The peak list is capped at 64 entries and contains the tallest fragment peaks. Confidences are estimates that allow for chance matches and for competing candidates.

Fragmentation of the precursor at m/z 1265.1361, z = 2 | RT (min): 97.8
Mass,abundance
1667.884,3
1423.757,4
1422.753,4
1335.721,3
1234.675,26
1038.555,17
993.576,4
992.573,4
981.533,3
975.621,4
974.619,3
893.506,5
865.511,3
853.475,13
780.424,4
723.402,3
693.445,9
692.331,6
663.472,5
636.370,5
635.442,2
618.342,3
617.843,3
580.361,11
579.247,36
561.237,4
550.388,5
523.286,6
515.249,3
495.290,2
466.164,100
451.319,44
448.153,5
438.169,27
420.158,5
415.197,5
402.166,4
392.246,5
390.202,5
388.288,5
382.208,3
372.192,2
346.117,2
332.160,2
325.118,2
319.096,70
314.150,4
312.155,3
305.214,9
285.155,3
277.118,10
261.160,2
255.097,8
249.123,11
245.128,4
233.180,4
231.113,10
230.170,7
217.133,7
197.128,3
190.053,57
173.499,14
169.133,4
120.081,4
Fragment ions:
  451.319 y1 +K[TMTpro]
  580.361 y2 +E
  693.445 y3 +L
  853.475 y4 +C[Carbamidomethyl]
  981.533 y5 +Q
  1038.555 y6 +G
  1234.675 y8 +PV
  1335.721 y9 +T
  1422.753 y10 +S
  190.053 b1 +[Acetyl]-M[Oxidation]
  319.096 b2 +E
  466.164 b3 +F
  579.247 b4 +L
  692.331 b5 +L
  255.097 b2-CH4SO
  402.166 b3-CH4SO
  448.153 b3-H2O
  515.249 b4-CH4SO
  561.237 b4-H2O
  438.169 a3
  169.133 internal PV-CO
  197.128 internal PV
  217.133 internal PF-CO
  245.128 internal PF
  249.123 internal EF-CO
  261.160 internal FL
  277.118 internal EF
  285.155 internal LGN
  314.150 internal PFS-H2O
  332.160 internal PFS
  346.117 internal GQC[Carbamidomethyl]
  372.192 internal EFL-H2O
  382.208 internal LGNP
  390.202 internal EFL
  120.081 imm F
  305.214 whole tag
  1423.757 y10 isotope
Putative peptide: [Acetyl]-M[Oxidation]EFLLGNPFSTPVGQC[Carbamidomethyl]LEK[TMTpro]
ID confidence: high
Elemental formula: C107[13C]7H178N24[15N]2O34S2; Monoisotopic mass: 2528.2616 Da; Precursor mass error: -1.6 ppm; Intensity explained: 81%; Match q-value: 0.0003; From protein: Target of myb1 like 2 membrane trafficking protein (Tom1l2, A0A8I5ZP70); Location: 1-19; Residues whose order the peaks leave open: G6-F9, P12-V13

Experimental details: The sample under study is from Rattus norvegicus. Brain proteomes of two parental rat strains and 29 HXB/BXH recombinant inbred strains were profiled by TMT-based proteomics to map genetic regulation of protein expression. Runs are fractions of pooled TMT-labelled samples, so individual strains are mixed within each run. Protein digestion was performed with trypsin. MS/MS on Orbitrap Fusion, fragmentation by HCD.